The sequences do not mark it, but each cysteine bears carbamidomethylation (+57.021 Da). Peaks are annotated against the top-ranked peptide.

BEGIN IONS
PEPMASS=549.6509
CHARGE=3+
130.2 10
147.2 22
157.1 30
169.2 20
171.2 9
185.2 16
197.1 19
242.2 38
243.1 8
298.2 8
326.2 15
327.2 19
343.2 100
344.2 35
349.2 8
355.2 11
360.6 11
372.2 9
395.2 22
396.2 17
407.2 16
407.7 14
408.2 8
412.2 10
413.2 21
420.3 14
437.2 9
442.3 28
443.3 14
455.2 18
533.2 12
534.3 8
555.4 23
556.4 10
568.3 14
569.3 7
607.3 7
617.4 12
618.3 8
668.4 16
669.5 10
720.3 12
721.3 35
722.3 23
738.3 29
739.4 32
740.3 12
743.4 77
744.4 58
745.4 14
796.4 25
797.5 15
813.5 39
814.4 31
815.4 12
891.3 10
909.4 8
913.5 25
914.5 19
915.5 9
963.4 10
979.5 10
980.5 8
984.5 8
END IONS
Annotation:
y1 147.2
y3 343.2
y4 442.3
y5 555.4
y6 668.4
y7 739.4
y8 796.4
b3 413.2
b7 738.3
b10 979.5
y3-17 326.2
b3-18 395.2
b6-17 607.3
b7-18 720.3
b7-17 721.3
y9(2+) or b9(2+) 455.2
y5 isotope 556.4
y7 isotope 740.3
y8 isotope 797.5
Best hit: QFHPGGNLGALLVPVK [0.99]
Elemental formula: C77H123N21O19
Calculated monoisotopic mass: 1645.9304 Da
Precursor error: +0.3 ppm
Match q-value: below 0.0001
Precursor neutral mass: 1645.931 Da
Order not shown by the fragments: Q1-H3, P4-N7, P14-V15

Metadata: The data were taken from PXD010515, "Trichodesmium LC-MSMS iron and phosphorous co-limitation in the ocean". The origin of the sample is Trichodesmium erythraeum IMS101. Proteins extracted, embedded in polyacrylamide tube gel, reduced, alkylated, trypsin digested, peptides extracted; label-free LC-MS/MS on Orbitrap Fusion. The sample: strain: IMS101. The digesting enzyme was trypsin. Spectra from Orbitrap Fusion. Fragment m/z values are accurate only to about 0.5.